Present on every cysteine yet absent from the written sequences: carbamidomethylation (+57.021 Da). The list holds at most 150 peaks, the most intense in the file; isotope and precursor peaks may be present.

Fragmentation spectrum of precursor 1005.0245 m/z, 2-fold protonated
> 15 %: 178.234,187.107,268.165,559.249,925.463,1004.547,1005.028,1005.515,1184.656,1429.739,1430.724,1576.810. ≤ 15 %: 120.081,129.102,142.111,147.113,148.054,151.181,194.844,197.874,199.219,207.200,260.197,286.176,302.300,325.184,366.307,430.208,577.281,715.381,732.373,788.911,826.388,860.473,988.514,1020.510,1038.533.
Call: VSVFFGGMPVQKDEEVLK [firm, 99%]
Mods: none
Chemical formula: C92H145N21O27S
Monoisotopic mass: 2008.0339 Da
Share of listed intensity explained: 52%
Bonds covered: 9 of 17
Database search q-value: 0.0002
Protein match: RNA helicase (LOC118274820, A0A2H1VKS8)
Residues: 143-160
Protein's organism: Spodoptera frugiperda
Neutral mass: 2008.034 Da
Order not shown by the fragments: V1-S2, G6-M8, P9-Q11, D13-V16
Identified fragments: 120.08 is imm F, 129.10 is y1-H2O+, 147.11 is y1+, 187.11 is b2+, 260.20 is y2+, 268.17 is b3-H2O+, 286.18 is b3+, 715.38 is y13++, 732.37 is y6+, 788.91 is y14++, 860.47 is y7+, 1005.03 is precursor++, 1184.66 is y10+, 1429.74 is y13+, 1576.81 is y14+

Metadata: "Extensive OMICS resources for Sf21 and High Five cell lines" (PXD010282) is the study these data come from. Organisms in this study: Spodoptera frugiperda and Trichoplusia ni. Sample details: strain: High Five; material: cells; extract: tryptic peptides, high pH reversed-phase prefractionated; method: MaxQuant Andromeda peak list, HCD FTMS. Enzyme: trypsin. The software merged each recognised isotope cluster into one peak at charge 1.